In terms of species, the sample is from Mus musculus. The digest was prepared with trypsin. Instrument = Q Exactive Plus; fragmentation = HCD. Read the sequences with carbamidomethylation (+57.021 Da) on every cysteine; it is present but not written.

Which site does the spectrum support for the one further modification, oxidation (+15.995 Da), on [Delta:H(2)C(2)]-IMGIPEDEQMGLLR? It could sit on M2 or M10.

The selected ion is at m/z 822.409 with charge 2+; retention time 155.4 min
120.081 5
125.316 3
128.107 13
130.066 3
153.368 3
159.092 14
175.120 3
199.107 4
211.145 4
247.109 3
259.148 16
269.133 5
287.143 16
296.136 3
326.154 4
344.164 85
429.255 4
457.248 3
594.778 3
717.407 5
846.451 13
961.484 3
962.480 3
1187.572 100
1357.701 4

The peptide is [Delta:H(2)C(2)]-IM[Oxidation]GIPEDEQMGLLR; the site is M2. Agreement with b2 at 287.143, b3 at 344.164 and y10 at 1187.572 is found for M2 but not for M10.

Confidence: strong, 85%
Assigned peaks: 175.120 = y1, 211.145 = int IP, 259.148 = a2, 269.133 = b2-H2O, 287.143 = b2, 326.154 = b3-H2O, 344.164 = b3, 429.255 = a4, 457.248 = b4, 717.407 = y6, 846.451 = y7, 961.484 = y8, 962.480 = y8+i, 1187.572 = y10